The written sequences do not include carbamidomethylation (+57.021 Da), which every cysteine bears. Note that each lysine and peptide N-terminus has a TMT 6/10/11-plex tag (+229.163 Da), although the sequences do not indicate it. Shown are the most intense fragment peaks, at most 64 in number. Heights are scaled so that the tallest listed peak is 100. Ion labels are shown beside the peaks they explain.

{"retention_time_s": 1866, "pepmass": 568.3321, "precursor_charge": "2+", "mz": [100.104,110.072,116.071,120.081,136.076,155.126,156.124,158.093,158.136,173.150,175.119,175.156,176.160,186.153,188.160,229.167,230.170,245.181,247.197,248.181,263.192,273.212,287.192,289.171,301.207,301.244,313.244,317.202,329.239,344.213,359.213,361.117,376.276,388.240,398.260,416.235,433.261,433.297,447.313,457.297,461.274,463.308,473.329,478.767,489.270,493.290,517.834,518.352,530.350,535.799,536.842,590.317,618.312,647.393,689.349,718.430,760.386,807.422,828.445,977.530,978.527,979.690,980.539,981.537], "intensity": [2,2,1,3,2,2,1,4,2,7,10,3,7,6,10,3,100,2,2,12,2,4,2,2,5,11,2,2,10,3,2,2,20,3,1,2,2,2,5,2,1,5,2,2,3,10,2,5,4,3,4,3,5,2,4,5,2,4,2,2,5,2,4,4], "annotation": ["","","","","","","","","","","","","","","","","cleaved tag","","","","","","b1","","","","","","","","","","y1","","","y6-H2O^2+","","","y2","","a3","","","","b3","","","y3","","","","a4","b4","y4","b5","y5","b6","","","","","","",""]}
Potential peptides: {"GMAEAAK": "99%"}
Mods: only the fixed ones | Formula: C43[13C]8H88N10[15N]2O14S | Calculated mass: 1134.6473 Da | Share of listed intensity explained: 46% | Cleavages seen: 6 of 6 | Measured neutral mass: 1134.650 Da

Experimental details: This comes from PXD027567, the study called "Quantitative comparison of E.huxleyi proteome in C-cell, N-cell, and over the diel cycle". This one is from Emiliania huxleyi. Protease: trypsin. The instrument in this experiment was Q Exactive HF; ions were fragmented by HCD.